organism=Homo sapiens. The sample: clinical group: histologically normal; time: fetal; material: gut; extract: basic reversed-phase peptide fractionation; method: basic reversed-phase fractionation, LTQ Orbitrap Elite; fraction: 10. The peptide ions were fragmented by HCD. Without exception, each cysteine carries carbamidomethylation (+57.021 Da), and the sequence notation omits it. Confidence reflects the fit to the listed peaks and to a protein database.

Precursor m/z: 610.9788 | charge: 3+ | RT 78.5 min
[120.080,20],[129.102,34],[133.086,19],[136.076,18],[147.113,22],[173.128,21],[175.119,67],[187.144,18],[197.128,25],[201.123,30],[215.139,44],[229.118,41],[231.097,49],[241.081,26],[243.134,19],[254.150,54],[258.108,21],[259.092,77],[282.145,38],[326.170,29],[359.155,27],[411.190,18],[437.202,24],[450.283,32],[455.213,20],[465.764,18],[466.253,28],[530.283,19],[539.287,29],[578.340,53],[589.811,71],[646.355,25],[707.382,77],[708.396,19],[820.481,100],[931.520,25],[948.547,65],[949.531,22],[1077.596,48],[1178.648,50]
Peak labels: 175.119 is y1, 450.283 is y3, 578.340 is y4, 707.382 is y5, 539.287 is y8^2, 589.811 is y9^2, 646.355 is y10^2, 282.145 is b3, 411.190 is b4, 465.764 is y7-H2O^2, 466.253 is y7-NH3^2, 530.283 is y8-H2O^2, 254.150 is a3, 187.144 is int. LT-CO, 197.128 is int. LT-H2O, 201.123 is int. VE-CO, 215.139 is int. LT, 229.118 is int. VE, 231.097 is int. TE, 241.081 is int. EE-H2O, 243.134 is int. EL, 258.108 is int. EQ, 259.092 is int. EE, 359.155 is int. TEQ, 120.080 is Imm-F
Best match: [Gln->pyro-Glu]-QAVEELTEQLEQFKR
Probability correct: 0.99
Modifications: cyclisation to pyroglutamate on the N-terminus
Molecular formula: C80H127N21O28
Calculated mass: 1829.9159 Da
Mass error: -0.7 ppm
Intensity explained: 64%
From protein: Myosin-11 (MYH11, P35749)
Organism: Homo sapiens
Neutral mass: 1829.915 Da